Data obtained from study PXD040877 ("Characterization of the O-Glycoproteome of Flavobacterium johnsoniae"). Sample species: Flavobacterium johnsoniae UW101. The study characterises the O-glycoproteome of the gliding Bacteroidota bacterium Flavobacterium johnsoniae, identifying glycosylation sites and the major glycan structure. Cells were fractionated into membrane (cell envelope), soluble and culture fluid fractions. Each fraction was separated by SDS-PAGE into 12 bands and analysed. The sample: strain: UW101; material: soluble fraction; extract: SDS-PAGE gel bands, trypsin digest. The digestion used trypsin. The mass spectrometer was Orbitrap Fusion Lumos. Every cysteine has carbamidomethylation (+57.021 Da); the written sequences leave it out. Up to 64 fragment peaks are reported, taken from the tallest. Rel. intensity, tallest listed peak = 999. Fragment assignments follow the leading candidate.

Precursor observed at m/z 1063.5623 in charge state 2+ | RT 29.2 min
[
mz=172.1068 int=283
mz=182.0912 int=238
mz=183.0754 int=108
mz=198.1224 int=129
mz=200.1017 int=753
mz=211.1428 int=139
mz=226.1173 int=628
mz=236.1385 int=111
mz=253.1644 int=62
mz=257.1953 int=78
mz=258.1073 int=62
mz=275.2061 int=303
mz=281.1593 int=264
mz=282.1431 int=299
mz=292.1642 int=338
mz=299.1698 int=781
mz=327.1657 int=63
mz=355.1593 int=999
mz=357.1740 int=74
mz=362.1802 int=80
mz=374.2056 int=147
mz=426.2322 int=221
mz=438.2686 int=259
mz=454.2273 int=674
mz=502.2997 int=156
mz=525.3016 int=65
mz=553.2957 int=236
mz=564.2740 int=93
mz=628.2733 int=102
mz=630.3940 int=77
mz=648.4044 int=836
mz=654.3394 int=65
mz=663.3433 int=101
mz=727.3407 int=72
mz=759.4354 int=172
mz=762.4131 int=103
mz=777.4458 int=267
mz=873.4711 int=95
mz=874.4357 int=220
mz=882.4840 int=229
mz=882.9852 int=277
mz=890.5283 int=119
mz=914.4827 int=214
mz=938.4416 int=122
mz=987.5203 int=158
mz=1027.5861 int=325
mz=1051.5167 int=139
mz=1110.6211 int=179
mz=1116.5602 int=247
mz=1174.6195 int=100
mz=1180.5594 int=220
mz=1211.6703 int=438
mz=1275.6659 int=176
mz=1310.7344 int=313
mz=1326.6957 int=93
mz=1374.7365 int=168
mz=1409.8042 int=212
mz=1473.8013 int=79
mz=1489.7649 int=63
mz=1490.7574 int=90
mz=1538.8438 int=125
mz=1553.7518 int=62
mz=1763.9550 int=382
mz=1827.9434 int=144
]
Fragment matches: y2+ +KK (275.2061); y3+ +Y (438.2686); y5+ +PL (648.4044); y6+ +E (777.4458); y7+ +I (890.5283); y8+ +H (1027.5861); y9+ +M[+15.9949] (1174.6195); y10+ +T (1275.6659); y11+ +V (1374.7365); y12+ +V (1473.8013); y15+ +PQE (1827.9434); y15++ (914.4827); b2+ +QA (200.1017); b3+ +V (299.1698); y2-H2O+ (257.1953); y6-H2O+ (759.4354); y9-CH4SO+ (1110.6211); y10-CH4SO+ (1211.6703); y11-CH4SO+ (1310.7344); y12-CH4SO+ (1409.8042); y13-CH4SO+ (1538.8438); y15-CH4SO+ (1763.9550); y15-CH4SO++ (882.4840); b2-H2O+ (182.0912); b2-NH3+ (183.0754); b3-H2O+ (281.1593); b3-NH3+ (282.1431); a2+ (172.1068); internal PQ-CO (198.1224); internal PL (211.1428); internal PQ (226.1173); internal QE (258.1073); internal YK (292.1642); internal PQE (355.1593); internal QEV (357.1740); internal PLY (374.2056); internal VPQE (454.2273); internal PLYK (502.2997); internal PQEVV (553.2957); internal PQEVVT (654.3394); y15-CH4SO++ isotope (882.9852)
Interpretation: QAVPQEVVTM[+15.9949]HIEPLYKK
Confidence: almost certain, 99%
Modifications: oxidation on M10 | Calculated mass: 2125.1242 Da | Matched intensity: 82% | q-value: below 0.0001 | Protein: PAS/PAC sensor protein (Fjoh_2525, A5FGW8) | Measured neutral mass: 2125.110 Da | Residues the ladder does not order: Q1-A2, P4-E6, P14-L15